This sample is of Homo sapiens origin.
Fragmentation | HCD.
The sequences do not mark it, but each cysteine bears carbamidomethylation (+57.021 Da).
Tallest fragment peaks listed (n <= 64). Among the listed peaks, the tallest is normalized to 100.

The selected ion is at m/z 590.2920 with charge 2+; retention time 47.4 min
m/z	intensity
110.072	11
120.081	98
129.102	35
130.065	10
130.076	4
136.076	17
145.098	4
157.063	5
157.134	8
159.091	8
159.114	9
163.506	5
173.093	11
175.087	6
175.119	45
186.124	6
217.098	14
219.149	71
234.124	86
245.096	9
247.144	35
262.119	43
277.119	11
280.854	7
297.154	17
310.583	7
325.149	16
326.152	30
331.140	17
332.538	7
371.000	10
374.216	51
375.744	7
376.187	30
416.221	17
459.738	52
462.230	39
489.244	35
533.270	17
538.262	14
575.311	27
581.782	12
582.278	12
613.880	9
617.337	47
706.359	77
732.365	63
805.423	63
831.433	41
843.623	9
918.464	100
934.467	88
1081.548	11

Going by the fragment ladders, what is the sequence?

Neutral precursor mass: 1178.569 Da, from m/z 590.2920 at charge 2+.

y series, C-terminal residue first, counted from water plus a proton (19.018):
y1 175.119: +156.101 = R
y3 374.216: +199.097 = tentatively A + Q, order unknown
y4 489.244: +115.028 = D
y5 617.337: +128.093 = K
y6 732.365: +115.028 = D
y7 831.433: +99.068 = V
y8 918.464: +87.031 = S
Gap between the last y ion and the whole peptide (MH+): 261.11 = tentatively F + N, order unknown

Sequence with mass gaps: [261.11 Da]SVDKD[199.097 Da]R.

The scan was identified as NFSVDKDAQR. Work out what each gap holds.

- NF: calculated 261.111, observed 261.11
- AQ: calculated 199.096, observed 199.097
Peptide mass: 1178.568 Da (calculated).

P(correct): 0.99
Marked peaks:
y8	918.464
imm F	120.081
a2	234.124
y6	732.365
y8²⁺	459.738
y3	374.216
y5	617.337
y1	175.119
b2	262.119
y7	831.433
y4	489.244
y9²⁺	533.270
y7²⁺	416.221
b3-H2O	331.140
p-NH3²⁺	581.782
b2-NH3	245.096